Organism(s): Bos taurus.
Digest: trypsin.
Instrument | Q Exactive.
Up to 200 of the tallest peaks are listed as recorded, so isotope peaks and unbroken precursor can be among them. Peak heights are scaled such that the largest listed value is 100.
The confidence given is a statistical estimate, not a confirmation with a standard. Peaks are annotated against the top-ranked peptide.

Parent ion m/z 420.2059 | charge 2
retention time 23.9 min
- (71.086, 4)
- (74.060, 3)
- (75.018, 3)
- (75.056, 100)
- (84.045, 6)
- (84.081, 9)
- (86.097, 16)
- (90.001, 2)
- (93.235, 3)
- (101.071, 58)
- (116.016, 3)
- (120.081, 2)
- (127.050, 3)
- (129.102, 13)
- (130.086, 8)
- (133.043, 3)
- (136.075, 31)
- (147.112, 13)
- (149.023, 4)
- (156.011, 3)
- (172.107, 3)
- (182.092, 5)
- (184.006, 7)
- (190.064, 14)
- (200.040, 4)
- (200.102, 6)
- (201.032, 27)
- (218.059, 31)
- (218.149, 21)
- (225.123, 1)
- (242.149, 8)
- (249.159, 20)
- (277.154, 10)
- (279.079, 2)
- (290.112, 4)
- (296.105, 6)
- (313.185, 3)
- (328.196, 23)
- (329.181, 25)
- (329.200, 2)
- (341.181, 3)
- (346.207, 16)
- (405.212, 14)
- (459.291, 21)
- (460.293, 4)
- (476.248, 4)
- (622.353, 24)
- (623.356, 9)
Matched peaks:
y1 +K: 147.112
y2 +A: 218.149
y3 +Q: 346.207
y4 +I: 459.291
y5 +Y: 622.353
b2 +GC[Carbamidomethyl]: 218.059
y1-H2O: 129.102
y1-NH3: 130.086
y3-H2O: 328.196
y3-NH3: 329.181
a2: 190.064
int. IQA: 313.185
int. YIQ: 405.212
int. YIQA: 476.248
immonium Q-NH3: 84.045
immonium K-NH3: 84.081
immonium L/I: 86.097
immonium Q: 101.071
immonium C(cam): 133.043
immonium Y: 136.075
y3-H2O 13C: 329.200
y4 13C: 460.293
y5 13C: 623.356
Likeliest peptide: GC[Carbamidomethyl]YIQAK - confident
Modifications: carbamidomethylation on C2
Molecular formula: C36H58N10O11S
Monoisotopic mass: 838.4007 Da
Error: -4.1 ppm
Matched intensity: 61%
Cleavages seen: 5 of 6
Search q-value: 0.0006
From protein: Leukocyte surface antigen CD53 (CD53, Q58DM3)
Protein's organism: Bos taurus
Neutral mass: 838.397 Da